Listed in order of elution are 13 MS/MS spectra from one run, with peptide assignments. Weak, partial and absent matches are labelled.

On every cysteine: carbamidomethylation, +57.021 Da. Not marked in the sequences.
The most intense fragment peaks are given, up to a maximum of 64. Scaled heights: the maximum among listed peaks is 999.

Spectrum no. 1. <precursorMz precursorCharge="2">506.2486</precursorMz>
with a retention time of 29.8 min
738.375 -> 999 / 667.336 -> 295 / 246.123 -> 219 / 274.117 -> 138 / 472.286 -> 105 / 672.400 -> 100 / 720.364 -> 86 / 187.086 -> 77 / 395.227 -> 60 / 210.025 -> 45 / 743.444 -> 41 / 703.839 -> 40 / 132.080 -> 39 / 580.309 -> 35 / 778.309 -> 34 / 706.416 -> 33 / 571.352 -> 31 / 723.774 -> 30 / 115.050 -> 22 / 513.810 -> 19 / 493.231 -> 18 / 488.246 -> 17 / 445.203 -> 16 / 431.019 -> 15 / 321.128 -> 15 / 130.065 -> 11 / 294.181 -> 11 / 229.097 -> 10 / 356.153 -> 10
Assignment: SWASGQTFK
Probability: 0.99
Formula: C46H66N12O14
Share of listed intensity explained: 72%
Marked peaks: 246.123: a2 | 274.117: b2 | 294.181: y2 | 395.227: y3 | 580.309: y5 | 667.336: y6 | 720.364: y7-H2O | 738.375: y7

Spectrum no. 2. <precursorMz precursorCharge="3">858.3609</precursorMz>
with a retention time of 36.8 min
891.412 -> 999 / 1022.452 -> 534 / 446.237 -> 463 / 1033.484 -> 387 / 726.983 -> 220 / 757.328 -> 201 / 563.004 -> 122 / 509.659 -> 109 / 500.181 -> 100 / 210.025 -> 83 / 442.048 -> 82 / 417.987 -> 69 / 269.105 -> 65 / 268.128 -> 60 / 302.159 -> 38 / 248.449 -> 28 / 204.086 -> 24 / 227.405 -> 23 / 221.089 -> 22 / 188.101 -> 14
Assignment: MHSLGGTCDFDGTATMTTQDPSSR
Probability: 0.60
Marked peaks: 269.105: b2 | 446.237: y4 | 891.412: y8 | 1022.452: y9

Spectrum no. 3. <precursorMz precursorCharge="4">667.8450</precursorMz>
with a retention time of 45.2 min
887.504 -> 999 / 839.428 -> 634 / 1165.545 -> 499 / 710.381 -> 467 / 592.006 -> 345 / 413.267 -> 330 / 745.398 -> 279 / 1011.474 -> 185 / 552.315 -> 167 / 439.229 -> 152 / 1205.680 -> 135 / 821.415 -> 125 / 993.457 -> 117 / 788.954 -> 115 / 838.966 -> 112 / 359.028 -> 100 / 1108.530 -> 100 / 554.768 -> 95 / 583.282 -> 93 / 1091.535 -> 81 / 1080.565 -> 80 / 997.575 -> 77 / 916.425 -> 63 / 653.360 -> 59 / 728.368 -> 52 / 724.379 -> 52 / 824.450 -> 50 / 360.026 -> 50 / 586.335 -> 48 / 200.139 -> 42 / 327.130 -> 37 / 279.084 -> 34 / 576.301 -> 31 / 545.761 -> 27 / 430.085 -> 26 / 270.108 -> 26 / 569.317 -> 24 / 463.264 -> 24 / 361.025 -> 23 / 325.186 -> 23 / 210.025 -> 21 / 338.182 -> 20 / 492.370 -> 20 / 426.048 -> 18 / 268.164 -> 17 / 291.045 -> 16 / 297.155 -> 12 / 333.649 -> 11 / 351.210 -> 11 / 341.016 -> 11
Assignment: LKDPNVDGIGAPAVGVGPGDEGTLTYR
Probability: 0.90
Formula: C116H186N32O40
Share of listed intensity explained: 48%
Marked peaks: 268.164: internal PAV | 270.108: internal PGD | 297.155: internal GAPA | 325.186: b6-H2O 2+ | 327.130: internal DPN | 338.182: y2 | 439.229: y3 | 545.761: y10-H2O 2+ | 552.315: y4 | 554.768: y10 2+ | 583.282: y11 2+ | 653.360: y5 | 710.381: y6 | 821.415: b8-H2O | 839.428: b8 | 993.457: y9-H2O | 1011.474: y9 | 1080.565: b11 | 1108.530: y10 | 1165.545: y11

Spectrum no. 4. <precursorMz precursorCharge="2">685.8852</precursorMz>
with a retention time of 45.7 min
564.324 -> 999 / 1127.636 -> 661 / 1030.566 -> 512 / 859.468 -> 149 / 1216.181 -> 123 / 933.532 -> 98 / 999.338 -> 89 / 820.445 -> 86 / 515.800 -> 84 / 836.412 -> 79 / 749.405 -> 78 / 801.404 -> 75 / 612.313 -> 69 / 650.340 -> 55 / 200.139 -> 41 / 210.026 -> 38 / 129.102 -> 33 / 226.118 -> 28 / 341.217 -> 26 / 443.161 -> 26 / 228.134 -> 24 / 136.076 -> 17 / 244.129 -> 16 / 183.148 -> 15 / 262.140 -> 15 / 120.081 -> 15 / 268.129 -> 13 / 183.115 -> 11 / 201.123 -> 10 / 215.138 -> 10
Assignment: KDPPLAVFQLDK
Probability: 0.99
Formula: C64H103N15O18
Share of listed intensity explained: 77%
Marked peaks: 120.081: imm F | 129.102: y1-H2O | 226.118: b2-H2O | 244.129: b2 | 262.140: y2 | 515.800: y9 2+ | 564.324: y10 2+ | 650.340: y5 | 749.405: y6 | 820.445: y7 | 933.532: y8 | 1030.566: y9 | 1127.636: y10

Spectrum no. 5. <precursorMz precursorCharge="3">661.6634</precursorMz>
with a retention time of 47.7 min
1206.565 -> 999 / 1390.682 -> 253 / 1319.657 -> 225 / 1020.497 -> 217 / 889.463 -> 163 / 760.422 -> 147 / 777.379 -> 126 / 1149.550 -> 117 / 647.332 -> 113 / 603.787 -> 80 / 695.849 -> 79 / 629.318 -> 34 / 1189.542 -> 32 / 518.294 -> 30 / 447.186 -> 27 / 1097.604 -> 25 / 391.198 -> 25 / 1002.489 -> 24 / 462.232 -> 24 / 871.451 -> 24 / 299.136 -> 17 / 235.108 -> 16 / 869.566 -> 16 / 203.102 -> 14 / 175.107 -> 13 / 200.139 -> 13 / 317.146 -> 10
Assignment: TTNLYAIGEMEIEENKK
Probability: 0.99
Formula: C85H139N21O31S
Share of listed intensity explained: 97%
Marked peaks: 175.107: a2 | 203.102: b2 | 235.108: internal YA | 299.136: b3-H2O | 317.146: b3 | 391.198: internal NLY | 462.232: internal NLYA | 518.294: y4 | 603.787: y10 2+ | 629.318: y5-H2O | 647.332: y5 | 695.849: y12 2+ | 760.422: y6 | 777.379: y13 2+ | 871.451: y7-H2O | 889.463: y7 | 1002.489: y8-H2O | 1020.497: y8 | 1149.550: y9 | 1189.542: y10-NH3 | 1206.565: y10 | 1319.657: y11 | 1390.682: y12

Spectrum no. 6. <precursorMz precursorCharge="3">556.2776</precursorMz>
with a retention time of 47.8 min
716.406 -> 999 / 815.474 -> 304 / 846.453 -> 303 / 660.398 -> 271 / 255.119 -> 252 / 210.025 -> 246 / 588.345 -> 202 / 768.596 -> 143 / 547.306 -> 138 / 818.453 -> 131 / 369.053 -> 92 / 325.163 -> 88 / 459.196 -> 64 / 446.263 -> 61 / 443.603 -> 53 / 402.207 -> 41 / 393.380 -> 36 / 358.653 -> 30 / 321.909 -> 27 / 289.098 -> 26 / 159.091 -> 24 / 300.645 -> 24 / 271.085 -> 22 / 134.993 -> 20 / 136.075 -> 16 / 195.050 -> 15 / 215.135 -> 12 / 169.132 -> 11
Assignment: QSFTDSWVQSNIVR
Probability: 0.60
Marked peaks: 159.091: imm W | 588.345: y5 | 716.406: y6 | 815.474: y7

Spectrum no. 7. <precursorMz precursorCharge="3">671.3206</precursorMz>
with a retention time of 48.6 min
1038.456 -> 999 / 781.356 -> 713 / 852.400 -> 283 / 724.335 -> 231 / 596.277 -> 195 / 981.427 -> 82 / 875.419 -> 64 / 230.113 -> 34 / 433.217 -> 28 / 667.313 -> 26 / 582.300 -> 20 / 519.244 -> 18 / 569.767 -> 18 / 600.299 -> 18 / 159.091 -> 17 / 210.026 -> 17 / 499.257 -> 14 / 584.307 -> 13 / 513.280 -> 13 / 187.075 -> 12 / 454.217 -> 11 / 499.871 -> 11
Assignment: TSGSSVVAWVGEAGGAYNSGR
Probability: 0.99
Formula: C85H130N26O31
Share of listed intensity explained: 94%
Marked peaks: 159.091: imm W | 433.217: y4 | 519.244: b6 | 596.277: y5 | 600.299: b7-H2O | 667.313: y6 | 724.335: y7 | 781.356: y8 | 852.400: y9 | 875.419: b9 | 981.427: y10 | 1038.456: y11

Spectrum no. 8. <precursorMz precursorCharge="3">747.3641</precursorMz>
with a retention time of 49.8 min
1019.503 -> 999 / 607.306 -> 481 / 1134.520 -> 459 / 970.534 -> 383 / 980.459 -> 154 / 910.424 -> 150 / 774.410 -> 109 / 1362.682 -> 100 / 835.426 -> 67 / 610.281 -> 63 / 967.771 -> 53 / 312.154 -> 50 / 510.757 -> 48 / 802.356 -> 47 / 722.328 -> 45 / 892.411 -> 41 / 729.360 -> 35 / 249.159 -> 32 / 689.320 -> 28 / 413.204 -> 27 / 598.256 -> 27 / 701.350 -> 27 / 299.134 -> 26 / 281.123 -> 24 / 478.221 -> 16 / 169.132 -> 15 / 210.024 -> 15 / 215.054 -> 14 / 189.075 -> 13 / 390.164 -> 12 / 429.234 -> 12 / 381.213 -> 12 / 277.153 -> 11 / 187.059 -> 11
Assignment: LYSFTPSNPVDPSLDPEYAK
Probability: 0.90
Formula: C103H150N22O34
Share of listed intensity explained: 69%
Marked peaks: 249.159: a2 | 277.153: b2 | 281.123: internal PSN-H2O | 299.134: internal PSN | 312.154: internal PVD | 381.213: y3 | 390.164: internal PEY | 413.204: internal DPSL | 607.306: y5 | 610.281: internal PSNPVD | 722.328: y6 | 835.426: y7 | 892.411: b8-H2O | 910.424: b8 | 1019.503: y9 | 1134.520: y10

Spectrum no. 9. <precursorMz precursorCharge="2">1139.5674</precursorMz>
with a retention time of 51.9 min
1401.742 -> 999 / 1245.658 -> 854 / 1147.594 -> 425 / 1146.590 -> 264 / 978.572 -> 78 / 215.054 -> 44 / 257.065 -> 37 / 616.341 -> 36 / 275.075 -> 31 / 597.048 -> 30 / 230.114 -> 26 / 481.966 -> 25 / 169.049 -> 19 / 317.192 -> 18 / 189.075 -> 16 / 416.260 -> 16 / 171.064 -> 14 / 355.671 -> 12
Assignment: TQIESSCAGVVSCADILAVAAR
Probability: 0.90
Formula: C93H160N28O34S2
Share of listed intensity explained: 74%
Marked peaks: 230.114: b2 | 317.192: y3 | 416.260: y4 | 1146.590: y11 | 1245.658: y12 | 1401.742: y14

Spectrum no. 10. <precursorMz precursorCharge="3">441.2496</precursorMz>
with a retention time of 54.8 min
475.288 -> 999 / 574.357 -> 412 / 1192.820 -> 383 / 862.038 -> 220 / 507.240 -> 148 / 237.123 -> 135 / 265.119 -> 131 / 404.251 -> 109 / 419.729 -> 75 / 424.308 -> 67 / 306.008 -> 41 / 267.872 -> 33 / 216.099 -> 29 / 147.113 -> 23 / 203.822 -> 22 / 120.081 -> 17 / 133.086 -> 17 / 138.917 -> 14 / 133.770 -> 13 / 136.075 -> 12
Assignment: TYIEQLVAGSLK
Probability: 0.99
Formula: C60H100N14O19
Share of listed intensity explained: 69%
Marked peaks: 136.075: imm Y | 147.113: y1 | 216.099: internal AGS | 237.123: a2 | 265.119: b2 | 404.251: y4 | 475.288: y5 | 507.240: b4 | 574.357: y6

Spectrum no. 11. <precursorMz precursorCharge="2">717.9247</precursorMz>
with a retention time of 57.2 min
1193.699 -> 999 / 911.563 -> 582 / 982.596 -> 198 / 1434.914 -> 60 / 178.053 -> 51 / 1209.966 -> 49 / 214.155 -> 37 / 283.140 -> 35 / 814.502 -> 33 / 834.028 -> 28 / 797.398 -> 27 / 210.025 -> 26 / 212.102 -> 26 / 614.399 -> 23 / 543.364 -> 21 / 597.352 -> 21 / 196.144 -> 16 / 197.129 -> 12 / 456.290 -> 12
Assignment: QIPNAPSLAAALLR
Probability: 0.90
Formula: C64H111N19O18
Share of listed intensity explained: 88%
Marked peaks: 212.102: internal PN | 214.155: a2 | 283.140: internal PNA | 456.290: y9 2+ | 543.364: y5 | 597.352: y12 2+ | 614.399: y6 | 814.502: y8 | 911.563: y9 | 982.596: y10 | 1193.699: y12

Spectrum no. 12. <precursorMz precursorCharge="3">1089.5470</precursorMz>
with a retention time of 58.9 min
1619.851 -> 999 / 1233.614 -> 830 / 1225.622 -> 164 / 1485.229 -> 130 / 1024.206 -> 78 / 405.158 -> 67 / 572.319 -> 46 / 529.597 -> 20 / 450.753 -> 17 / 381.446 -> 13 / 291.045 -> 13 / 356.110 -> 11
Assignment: CPFPIWPATAPNTGHPVLSNGGFYLPSGGVR
Probability: 0.60
Marked peaks: 405.158: b3 | 572.319: y6 | 1233.614: y25 2+ | 1619.851: y16

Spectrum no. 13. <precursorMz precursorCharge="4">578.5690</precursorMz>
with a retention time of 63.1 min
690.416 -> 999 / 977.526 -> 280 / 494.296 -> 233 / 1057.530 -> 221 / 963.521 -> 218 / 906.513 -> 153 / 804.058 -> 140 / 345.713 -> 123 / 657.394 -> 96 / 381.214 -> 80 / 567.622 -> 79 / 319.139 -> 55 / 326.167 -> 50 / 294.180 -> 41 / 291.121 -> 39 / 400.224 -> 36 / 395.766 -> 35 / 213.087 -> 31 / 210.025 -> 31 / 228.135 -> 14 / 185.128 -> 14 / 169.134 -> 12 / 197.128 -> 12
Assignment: AIGVDLLNNPDLVATDPVISFK
Probability: 0.90
Formula: C105H171N25O33
Share of listed intensity explained: 61%
Marked peaks: 169.134: internal PV-CO | 185.128: b2 | 197.128: internal PV | 213.087: internal PD | 228.135: internal LN | 294.180: y2 | 345.713: y6 2+ | 381.214: y3 | 494.296: y4 | 690.416: y6 | 977.526: y9

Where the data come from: Proteins were digested with trypsin. Instrument = Q Exactive.